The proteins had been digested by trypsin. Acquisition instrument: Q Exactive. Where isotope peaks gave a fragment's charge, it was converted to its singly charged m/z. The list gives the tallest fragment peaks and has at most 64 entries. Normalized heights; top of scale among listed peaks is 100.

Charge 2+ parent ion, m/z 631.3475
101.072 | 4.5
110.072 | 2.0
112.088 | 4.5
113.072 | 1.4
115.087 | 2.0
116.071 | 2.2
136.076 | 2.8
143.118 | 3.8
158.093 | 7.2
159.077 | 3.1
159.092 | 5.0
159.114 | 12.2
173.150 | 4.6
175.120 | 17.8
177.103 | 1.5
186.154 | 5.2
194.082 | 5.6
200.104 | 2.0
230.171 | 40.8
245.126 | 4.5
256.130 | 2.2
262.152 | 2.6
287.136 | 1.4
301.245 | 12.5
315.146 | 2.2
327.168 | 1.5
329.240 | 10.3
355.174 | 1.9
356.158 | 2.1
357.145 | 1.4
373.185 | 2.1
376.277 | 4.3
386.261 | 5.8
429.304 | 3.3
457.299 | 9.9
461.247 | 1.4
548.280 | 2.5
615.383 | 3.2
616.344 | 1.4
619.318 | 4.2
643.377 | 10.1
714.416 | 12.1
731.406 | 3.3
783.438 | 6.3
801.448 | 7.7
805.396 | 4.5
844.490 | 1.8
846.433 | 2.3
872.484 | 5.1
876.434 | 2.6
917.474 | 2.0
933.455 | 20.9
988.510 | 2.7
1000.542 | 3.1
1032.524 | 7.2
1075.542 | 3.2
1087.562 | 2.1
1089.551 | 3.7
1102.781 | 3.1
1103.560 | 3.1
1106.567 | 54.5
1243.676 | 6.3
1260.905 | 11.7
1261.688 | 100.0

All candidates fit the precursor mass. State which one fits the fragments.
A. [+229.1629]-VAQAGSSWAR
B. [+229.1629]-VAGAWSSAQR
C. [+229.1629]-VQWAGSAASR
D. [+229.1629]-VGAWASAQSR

[+229.1629]-VGAWASAQSR (D).

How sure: 0.99
Fragment matches: 101.072 is Q immonium, 112.088 is R-NH3 immonium, 158.093 is y1-NH3, 159.092 is W immonium, 175.120 is y1, 230.171 is tag ion, 245.126 is y2-NH3, 262.152 is y2, 287.136 is internal SAQ, 301.245 is a1, 315.146 is internal GAW, 329.240 is b1, 373.185 is y3-NH3, 386.261 is b2, 429.304 is a3, 457.299 is b3, 461.247 is y4, 548.280 is y5, 615.383 is a4, 619.318 is y6, 643.377 is b4, 714.416 is b5, 783.438 is b6-H2O, 801.448 is b6, 805.396 is y7, 844.490 is a7, 872.484 is b7, 876.434 is y8, 933.455 is y9, 1000.542 is b8, 1261.688 is p